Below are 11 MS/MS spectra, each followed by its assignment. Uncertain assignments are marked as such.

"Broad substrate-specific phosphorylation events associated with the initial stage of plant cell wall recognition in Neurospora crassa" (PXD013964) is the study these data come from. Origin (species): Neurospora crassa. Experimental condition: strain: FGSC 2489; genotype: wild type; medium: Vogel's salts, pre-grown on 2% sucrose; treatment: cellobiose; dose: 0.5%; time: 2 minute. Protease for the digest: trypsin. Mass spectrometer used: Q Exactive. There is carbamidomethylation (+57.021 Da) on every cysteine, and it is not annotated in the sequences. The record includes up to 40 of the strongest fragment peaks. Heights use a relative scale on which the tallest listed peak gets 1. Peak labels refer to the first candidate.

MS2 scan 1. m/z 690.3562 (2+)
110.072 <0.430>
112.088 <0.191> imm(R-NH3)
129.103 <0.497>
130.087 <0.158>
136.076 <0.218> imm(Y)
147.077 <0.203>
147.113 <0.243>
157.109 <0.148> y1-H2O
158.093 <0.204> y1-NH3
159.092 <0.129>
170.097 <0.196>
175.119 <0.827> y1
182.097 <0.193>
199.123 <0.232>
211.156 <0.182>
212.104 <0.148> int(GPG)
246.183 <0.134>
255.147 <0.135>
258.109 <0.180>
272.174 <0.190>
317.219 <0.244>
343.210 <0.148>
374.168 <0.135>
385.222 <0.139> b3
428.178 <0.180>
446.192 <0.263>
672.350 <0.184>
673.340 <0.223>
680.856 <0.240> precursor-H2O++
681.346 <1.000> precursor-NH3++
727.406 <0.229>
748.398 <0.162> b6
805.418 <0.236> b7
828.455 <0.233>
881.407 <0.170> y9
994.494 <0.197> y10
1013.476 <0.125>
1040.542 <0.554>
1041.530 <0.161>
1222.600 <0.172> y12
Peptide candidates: {"RVELSYGPGGTSR via the M+1 peak": "99%"}
Backbone bonds with an ion: 6 of 12
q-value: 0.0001
Species: Neurospora crassa
Neutral mass: 1378.698 Da (M+1 peak)

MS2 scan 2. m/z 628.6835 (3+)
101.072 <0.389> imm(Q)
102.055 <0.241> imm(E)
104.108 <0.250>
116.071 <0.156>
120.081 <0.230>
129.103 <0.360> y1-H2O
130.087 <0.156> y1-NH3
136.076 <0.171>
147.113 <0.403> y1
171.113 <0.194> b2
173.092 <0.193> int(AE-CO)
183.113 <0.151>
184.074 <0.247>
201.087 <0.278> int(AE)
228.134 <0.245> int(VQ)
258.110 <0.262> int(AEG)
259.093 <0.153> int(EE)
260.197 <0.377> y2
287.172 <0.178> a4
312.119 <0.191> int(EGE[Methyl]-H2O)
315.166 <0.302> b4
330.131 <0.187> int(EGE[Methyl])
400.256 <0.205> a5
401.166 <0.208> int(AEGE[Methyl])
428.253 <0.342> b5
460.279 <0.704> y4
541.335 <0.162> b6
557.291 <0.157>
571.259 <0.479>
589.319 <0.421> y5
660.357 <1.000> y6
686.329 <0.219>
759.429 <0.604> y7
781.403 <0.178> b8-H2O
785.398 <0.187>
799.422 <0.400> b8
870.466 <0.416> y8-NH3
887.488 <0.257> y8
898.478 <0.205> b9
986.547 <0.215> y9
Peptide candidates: {"IGSGLIEEVVQVAEGE[Methyl]LK": "85%"}
Precursor error: +1.9 ppm
Backbone bonds with an ion: 13 of 17
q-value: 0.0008
Species: Neurospora crassa
Neutral mass: 1883.029 Da

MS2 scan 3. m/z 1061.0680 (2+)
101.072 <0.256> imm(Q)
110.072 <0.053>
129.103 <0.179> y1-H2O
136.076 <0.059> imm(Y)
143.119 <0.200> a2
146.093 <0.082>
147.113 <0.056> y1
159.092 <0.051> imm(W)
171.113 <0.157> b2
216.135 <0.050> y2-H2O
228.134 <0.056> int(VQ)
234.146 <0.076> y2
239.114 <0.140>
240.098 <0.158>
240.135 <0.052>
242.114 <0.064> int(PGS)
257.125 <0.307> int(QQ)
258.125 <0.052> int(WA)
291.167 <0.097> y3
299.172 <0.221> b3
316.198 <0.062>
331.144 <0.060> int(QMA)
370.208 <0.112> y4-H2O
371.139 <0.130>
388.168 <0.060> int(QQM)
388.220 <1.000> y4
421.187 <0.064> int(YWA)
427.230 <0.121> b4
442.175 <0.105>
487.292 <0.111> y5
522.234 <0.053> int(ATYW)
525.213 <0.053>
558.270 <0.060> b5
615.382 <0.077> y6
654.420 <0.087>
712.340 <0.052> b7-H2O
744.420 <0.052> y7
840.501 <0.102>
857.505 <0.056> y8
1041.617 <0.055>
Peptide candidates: {"AVQQMATYWAILEKVPGSK via the M+1 peak": "99%"}
Backbone bonds with an ion: 12 of 18
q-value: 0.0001
Species: Neurospora crassa
Neutral mass: 2120.121 Da (M+1 peak)

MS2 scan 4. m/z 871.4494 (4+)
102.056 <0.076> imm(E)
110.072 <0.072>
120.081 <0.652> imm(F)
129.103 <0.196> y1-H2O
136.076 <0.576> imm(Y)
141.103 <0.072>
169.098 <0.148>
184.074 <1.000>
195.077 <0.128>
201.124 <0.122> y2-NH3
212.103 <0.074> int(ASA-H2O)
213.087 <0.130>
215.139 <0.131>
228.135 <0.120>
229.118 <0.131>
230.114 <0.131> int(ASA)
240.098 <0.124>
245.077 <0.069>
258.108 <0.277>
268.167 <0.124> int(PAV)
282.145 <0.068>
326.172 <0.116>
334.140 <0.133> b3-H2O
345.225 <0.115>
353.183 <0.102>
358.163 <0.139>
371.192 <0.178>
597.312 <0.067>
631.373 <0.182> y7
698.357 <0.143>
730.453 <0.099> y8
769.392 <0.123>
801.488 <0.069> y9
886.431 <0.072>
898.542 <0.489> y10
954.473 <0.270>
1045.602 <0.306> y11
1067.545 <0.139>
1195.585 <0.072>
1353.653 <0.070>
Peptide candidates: {"TSYPAACN[Deamidated]SVETLLVQESALTTVFPAVASALAAK via the M+1 peak": "35%", "TSYPAACNSVETLLVQESALTTVFPAVASALAAK via the M+2 peak": "15%", "TSYPAACNSVETLLVQ[Deamidated]ESALTTVFPAVASALAAK via the M+1 peak": "10%"}
The 1 Da shift has two readings: isotope or deamidation.
Neutral mass: 3481.768 Da (M+1 peak)

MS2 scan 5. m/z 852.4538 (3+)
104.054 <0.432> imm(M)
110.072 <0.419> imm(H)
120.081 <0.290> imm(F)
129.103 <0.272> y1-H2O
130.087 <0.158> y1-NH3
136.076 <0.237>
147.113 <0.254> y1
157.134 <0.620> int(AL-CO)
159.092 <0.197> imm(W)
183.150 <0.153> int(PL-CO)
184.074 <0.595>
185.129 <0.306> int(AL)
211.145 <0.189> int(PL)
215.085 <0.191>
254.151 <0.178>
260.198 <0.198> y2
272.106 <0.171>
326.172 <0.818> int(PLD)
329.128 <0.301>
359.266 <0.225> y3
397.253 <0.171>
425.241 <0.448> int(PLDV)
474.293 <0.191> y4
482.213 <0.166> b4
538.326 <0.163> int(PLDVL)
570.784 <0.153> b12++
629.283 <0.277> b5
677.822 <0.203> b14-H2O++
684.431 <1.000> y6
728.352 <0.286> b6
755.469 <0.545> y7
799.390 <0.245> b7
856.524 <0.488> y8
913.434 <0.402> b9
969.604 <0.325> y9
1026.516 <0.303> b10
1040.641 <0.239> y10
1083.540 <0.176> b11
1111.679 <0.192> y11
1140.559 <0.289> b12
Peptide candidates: {"SWAHFVAGGIGGMTAAALTAPLDVLK via the M+1 peak": "99%"}
Backbone bonds with an ion: 18 of 25
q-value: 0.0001
Species: Neurospora crassa
Neutral mass: 2554.340 Da (M+1 peak)

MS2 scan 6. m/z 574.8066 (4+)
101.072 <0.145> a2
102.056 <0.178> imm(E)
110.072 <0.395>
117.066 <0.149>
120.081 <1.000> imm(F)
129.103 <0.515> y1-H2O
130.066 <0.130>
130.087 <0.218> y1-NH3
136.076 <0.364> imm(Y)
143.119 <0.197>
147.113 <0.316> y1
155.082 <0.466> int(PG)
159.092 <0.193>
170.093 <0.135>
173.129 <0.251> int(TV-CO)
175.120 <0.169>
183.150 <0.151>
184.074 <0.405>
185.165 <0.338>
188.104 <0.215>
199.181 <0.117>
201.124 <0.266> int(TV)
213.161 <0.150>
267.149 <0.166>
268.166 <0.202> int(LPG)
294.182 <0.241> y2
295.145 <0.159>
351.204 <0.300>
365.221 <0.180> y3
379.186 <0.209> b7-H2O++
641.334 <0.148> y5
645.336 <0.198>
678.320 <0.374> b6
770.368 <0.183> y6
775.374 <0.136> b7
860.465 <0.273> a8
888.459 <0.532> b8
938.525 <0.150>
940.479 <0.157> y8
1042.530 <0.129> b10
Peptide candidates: {"AGTRYEPLPGLTVGLEEFAFK via the M+1 peak": "99%"}
Backbone bonds with an ion: 10 of 20
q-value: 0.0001
Species: Neurospora crassa
Neutral mass: 2295.197 Da (M+1 peak)

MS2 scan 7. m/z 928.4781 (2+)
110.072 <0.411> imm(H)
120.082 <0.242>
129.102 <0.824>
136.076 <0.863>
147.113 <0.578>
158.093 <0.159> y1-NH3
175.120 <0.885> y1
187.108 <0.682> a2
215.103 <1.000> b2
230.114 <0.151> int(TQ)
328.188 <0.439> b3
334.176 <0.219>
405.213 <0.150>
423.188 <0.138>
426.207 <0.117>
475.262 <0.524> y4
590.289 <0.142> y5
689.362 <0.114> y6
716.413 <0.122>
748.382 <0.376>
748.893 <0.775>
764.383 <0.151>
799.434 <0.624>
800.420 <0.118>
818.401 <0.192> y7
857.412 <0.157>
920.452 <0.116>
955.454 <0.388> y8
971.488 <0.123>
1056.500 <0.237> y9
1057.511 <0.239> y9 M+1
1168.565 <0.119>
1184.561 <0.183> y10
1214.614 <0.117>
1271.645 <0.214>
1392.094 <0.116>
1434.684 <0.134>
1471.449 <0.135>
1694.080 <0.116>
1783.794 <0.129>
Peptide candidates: {"DVLTQLQTHEVDQATR via the M+2 peak": "95%"}
Backbone bonds with an ion: 10 of 15
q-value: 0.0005
Species: Neurospora crassa
Neutral mass: 1854.942 Da (M+2 peak)

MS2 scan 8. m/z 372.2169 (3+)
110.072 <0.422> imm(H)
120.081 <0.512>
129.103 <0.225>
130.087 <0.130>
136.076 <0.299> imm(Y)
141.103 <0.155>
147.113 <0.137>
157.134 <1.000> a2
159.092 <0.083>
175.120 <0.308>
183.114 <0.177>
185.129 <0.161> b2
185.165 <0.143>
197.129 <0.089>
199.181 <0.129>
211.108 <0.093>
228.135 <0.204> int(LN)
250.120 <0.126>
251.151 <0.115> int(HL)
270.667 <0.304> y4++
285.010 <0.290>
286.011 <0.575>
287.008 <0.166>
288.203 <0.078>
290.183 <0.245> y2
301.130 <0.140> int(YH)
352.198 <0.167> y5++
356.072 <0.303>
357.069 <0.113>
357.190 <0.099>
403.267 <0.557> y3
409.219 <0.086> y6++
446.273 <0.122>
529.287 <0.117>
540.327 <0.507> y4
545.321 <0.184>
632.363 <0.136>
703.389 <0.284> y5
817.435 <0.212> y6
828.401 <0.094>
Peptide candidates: {"AILNYHLTR[Methyl]": "55%"}
Neutral mass: 1113.629 Da

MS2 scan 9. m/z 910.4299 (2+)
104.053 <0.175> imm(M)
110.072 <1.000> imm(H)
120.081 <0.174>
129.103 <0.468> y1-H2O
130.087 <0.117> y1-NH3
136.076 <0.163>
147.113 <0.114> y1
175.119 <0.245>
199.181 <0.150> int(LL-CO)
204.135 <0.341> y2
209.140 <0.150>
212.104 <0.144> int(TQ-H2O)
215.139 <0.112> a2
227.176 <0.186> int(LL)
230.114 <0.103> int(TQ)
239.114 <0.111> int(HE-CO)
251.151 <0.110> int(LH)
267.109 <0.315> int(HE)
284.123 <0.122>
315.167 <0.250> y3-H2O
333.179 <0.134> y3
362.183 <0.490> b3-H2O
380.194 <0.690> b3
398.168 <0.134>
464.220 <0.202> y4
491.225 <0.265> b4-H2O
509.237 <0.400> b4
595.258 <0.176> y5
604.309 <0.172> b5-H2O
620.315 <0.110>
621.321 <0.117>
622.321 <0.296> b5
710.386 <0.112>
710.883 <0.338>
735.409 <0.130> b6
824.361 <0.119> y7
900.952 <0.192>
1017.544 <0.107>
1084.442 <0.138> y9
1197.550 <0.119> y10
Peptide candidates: {"ELHELLMETQMMEGK via the M+1 peak": "99%"}
Backbone bonds with an ion: 10 of 14
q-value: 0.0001
Species: Neurospora crassa
Neutral mass: 1818.845 Da (M+1 peak)

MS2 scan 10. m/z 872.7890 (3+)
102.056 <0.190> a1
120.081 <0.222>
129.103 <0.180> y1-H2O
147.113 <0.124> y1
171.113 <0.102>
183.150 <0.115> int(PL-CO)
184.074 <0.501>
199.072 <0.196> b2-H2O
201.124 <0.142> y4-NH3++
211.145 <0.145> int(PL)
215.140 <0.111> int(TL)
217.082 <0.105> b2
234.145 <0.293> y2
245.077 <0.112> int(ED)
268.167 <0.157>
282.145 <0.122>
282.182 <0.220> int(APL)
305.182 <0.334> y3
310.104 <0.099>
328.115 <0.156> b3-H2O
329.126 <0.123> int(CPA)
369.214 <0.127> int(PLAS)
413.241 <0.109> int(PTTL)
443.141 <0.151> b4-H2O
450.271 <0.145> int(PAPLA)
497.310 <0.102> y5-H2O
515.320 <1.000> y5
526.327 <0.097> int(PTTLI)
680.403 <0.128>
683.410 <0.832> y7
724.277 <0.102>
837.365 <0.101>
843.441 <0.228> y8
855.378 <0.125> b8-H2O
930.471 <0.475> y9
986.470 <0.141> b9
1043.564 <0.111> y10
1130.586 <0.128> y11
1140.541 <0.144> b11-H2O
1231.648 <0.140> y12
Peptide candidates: {"ESEDPTTLIATLLTSLSCPAPLASK via the M+1 peak": "99%"}
Backbone bonds with an ion: 12 of 24
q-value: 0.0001
Species: Neurospora crassa
Neutral mass: 2615.345 Da (M+1 peak)

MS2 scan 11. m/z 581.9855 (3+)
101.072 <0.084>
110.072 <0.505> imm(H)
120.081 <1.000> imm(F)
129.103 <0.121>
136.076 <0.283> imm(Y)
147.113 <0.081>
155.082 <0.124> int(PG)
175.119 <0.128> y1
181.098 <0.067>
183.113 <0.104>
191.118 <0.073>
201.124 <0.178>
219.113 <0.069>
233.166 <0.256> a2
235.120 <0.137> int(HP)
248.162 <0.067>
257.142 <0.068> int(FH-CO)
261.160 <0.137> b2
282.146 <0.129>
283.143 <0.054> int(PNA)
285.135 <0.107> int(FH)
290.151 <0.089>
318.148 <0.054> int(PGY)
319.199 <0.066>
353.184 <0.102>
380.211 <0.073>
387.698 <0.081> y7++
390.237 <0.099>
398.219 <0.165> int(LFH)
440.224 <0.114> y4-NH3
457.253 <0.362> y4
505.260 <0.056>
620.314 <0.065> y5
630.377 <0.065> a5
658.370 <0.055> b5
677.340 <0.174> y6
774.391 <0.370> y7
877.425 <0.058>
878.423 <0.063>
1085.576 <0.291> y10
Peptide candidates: {"IFLFHPTIPGYPNAR via the M+1 peak": "99%"}
Backbone bonds with an ion: 7 of 14
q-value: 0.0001
Species: Neurospora crassa
Neutral mass: 1742.935 Da (M+1 peak)